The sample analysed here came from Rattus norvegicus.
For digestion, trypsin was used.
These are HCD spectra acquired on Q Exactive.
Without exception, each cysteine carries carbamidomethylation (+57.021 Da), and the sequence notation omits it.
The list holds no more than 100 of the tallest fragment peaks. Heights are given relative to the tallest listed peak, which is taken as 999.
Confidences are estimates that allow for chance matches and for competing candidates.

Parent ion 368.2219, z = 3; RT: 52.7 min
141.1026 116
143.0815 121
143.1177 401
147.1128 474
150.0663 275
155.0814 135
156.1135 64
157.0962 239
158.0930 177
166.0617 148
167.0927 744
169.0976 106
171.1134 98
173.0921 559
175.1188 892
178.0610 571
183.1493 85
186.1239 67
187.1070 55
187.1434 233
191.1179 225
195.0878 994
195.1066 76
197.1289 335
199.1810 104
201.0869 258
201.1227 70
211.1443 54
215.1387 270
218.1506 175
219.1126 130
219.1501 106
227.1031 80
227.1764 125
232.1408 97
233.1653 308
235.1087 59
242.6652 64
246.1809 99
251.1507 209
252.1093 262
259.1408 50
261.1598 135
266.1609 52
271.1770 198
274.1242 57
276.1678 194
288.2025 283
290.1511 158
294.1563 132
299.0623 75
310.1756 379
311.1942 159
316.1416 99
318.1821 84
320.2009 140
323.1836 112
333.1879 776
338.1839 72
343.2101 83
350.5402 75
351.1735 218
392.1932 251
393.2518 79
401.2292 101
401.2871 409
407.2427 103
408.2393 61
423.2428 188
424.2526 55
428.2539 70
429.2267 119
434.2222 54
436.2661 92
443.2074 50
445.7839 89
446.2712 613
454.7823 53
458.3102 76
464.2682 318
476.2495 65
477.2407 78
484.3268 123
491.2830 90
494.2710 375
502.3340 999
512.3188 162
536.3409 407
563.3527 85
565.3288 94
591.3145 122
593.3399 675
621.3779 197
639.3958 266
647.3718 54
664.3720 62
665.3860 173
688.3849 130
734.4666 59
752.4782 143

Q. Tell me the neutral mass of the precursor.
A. 1101.644 Da, from (m/z − 1.00728) × 3.

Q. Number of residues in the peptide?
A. 10 residues in total.

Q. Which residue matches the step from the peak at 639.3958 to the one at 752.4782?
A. They sit 113.0824 apart, and that matches leucine or isoleucine (L/I) (residue mass 113.0841).

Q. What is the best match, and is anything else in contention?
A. GHGVLHTLIR
Confidence in the match: very high
Next best: none

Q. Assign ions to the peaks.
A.
m/z 502.33: y_4
m/z 195.09: b_2
m/z 175.12: y_1
m/z 167.09: a_2
m/z 446.27: y_8-NH3 2+
m/z 401.29: y_3
m/z 288.20: y_2
m/z 639.40: y_5
m/z 252.11: b_3
m/z 351.17: b_4
m/z 271.18: y_2-NH3
m/z 621.38: y_5-H2O
m/z 158.09: y_1-NH3
m/z 311.19: y_5-H2O 2+
m/z 752.48: y_6
m/z 320.20: y_5 2+
m/z 294.16: int HGV
m/z 484.33: y_4-H2O
m/z 323.18: a_4
m/z 407.24: int HGVL
m/z 445.78: y_8-H2O 2+
m/z 242.67: y_4-H2O 2+
m/z 734.47: y_6-H2O
m/z 454.78: y_8 2+

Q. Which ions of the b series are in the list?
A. b2, b3 and b4.

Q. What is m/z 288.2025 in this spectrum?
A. m/z 288.2025 is assigned as y_2, that is, the last 2 residues (IR), charge 1+.

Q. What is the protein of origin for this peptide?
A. DDB1- and CUL4-associated factor 11 (Dcaf11, Q5M9G8), residues 433 to 442.

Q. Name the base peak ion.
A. The peak at m/z 502.3340 is assigned to y_4, which represents the last 4 residues (TLIR), charge 1+.